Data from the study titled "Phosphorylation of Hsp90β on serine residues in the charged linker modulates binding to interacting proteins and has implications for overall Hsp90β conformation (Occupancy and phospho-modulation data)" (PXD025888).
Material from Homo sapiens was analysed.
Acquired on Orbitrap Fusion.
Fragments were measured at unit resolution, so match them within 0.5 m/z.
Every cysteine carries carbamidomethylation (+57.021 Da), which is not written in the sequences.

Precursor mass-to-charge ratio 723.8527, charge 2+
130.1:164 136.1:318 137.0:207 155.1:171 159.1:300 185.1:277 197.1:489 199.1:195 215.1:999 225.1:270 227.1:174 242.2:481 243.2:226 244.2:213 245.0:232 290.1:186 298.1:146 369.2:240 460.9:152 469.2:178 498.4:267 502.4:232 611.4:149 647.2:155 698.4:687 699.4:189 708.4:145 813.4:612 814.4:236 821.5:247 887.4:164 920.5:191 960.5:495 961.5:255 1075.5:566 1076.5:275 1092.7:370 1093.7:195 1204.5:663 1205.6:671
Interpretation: EIEDFDSLEALR(+10) - near certain
Mods: a heavy SILAC label on R12
Molecular formula: C56[13C]6H97N11[15N]4O24
Monoisotopic mass: 1445.6914 Da
Mass error: -0.4 ppm
Matched intensity: 54%
Bonds covered: 10 of 11
Source protein: Ran GTPase-activating protein 1 (RANGAP1, P46060)
Species: Homo sapiens
Observed mass: 1445.691 Da
Ion assignments: y1 185.1; y2 298.1; y3 369.2; y4 498.4; y5 611.4; y6 698.4; y7 813.4; y8 960.5; y9 1075.5; y10 1204.5; b2 243.2; b2-H2O 225.1; b4-H2O 469.2; a2 215.1; y6 iso1 699.4; y7 iso1 814.4; y8 iso1 961.5; y9 iso1 1076.5